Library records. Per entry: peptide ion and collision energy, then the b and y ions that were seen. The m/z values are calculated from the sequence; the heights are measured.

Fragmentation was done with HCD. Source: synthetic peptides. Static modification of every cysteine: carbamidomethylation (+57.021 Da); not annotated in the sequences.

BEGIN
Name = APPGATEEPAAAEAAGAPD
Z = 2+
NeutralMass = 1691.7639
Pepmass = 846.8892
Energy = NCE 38
169.097:7 "b2" | 231.098:100 "y2" | 302.135:3 "y3" | 323.171:7 "b4"
394.208:5 "b5" | 495.256:2 "b6" | 624.299:3 "b7" | 753.341:16 "b8"
850.394:3 "b9" | 921.431:18 "b10" | 992.468:20 "b11" | 1063.505:10 "b12"
1192.548:3 "b13"
END

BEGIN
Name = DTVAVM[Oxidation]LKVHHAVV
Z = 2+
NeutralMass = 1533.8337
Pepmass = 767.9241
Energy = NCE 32
217.082:44 "b2" | 316.150:64 "b3" | 387.187:100 "b4" | 425.251:31 "y4"
486.256:32 "b5" | 525.300:15 "y9^2" | 562.310:25 "y5" | 610.353:40 "y11^2"
624.332:26 "b11^2" | 659.850:83 "b12^2" | 709.385:31 "b13^2" | 789.473:26 "y7"
902.557:29 "y8" | 1049.592:37 "y9" | 1110.598:41 "b10" | 1219.698:33 "y11"
END

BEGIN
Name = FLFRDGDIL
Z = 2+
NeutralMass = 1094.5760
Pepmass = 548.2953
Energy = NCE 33
132.102:33 "y1" | 245.186:6 "y2" | 261.160:9 "b2" | 426.206:3 "b7^2"
688.362:4 "y6" | 835.431:36 "y7" | 851.405:100 "b7" | 948.515:5 "y8"
964.489:14 "b8"
END

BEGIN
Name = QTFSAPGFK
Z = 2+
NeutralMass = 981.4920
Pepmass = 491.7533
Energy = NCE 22
147.113:6 "y1" | 230.114:21 "b2" | 294.181:3 "y2" | 351.203:6 "y3"
377.200:43 "y7^2" | 427.724:2 "y8^2" | 448.255:100 "y4" | 519.293:42 "y5"
606.325:62 "y6" | 753.393:42 "y7" | 854.441:7 "y8"
END

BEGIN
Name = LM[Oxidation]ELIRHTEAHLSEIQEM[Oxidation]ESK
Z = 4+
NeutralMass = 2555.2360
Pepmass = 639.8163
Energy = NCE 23
559.619:100 "b14^3" | 597.314:50 "b15^3" | 674.346:100 "b11^2" | 766.046:100 "y19^3"
767.324:50 "y6" | 838.925:50 "b14^2"
END

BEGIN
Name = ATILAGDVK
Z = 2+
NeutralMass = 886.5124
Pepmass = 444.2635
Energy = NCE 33
147.113:41 "y1" | 173.092:29 "b2" | 246.181:63 "y2" | 286.176:5 "b3"
361.208:6 "y3" | 418.230:25 "y4" | 489.267:84 "y5" | 602.351:100 "y6"
715.435:33 "y7" | 816.483:3 "y8"
END